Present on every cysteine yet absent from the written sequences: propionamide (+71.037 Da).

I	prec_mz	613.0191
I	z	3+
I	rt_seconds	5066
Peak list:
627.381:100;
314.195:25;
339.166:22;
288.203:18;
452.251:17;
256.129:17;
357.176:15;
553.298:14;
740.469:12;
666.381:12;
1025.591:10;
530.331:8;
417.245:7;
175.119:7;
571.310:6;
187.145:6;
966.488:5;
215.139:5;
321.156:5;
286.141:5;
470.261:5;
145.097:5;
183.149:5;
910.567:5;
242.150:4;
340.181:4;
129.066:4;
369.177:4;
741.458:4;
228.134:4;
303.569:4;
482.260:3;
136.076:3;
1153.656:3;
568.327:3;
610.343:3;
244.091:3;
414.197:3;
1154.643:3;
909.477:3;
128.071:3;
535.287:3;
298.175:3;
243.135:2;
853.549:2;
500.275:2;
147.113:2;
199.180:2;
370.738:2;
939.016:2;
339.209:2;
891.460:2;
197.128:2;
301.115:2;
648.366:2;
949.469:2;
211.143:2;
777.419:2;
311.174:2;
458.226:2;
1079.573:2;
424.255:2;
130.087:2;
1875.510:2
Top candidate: (fo)-VQTLTLQDGLIPLEIR - 90%
Elemental formula: C82H141N21O26; Intensity explained: 83%; Bond coverage: 15 of 15; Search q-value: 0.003; Protein: Methanethiol oxidase (SELENBP1, Q2KJ32); Observed mass: 1836.035 Da
Peak assignments: 128.071 [b1]; 175.119 [y1]; 183.149 [internal-IP-CO]; 187.145 [internal-TL-CO]; 197.128 [internal-TL-H2O]; 211.143 [internal-IP]; 215.139 [internal-TL]; 228.134 [a2]; 242.150 [internal-LQ]; 243.135 [internal-LE]; 244.091 [internal-QD]; 256.129 [b2]; 286.141 [internal-DGL]; 288.203 [y2]; 301.115 [internal-QDG]; 314.195 [y5 2+]; 339.166 [b3-H2O]; 357.176 [b3]; 370.738 [y6 2+]; 414.197 [internal-LQDG]; 417.245 [y3]; 452.251 [b4-H2O]; 458.226 [internal-TLQD]; 470.261 [b4]; 530.331 [y4]; 553.298 [b5-H2O]; 568.327 [y10-H2O 2+]; 571.310 [b5]; 627.381 [y5]; 666.381 [b6-H2O]; 740.469 [y6]; 853.549 [y7]; 910.567 [y8]; 966.488 [b9-H2O]; 1025.591 [y9]; 1079.573 [b10-H2O]; 1153.656 [y10]

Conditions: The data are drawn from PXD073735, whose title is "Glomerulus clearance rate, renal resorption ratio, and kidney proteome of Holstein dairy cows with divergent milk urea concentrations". The origin of the sample is Bos taurus. Sample details: strain: German Holstein; material: kidney cortex and medulla; medium: total mixed ration, 15% crude protein. Proteolysis: trypsin. Data acquired on Q Exactive HF.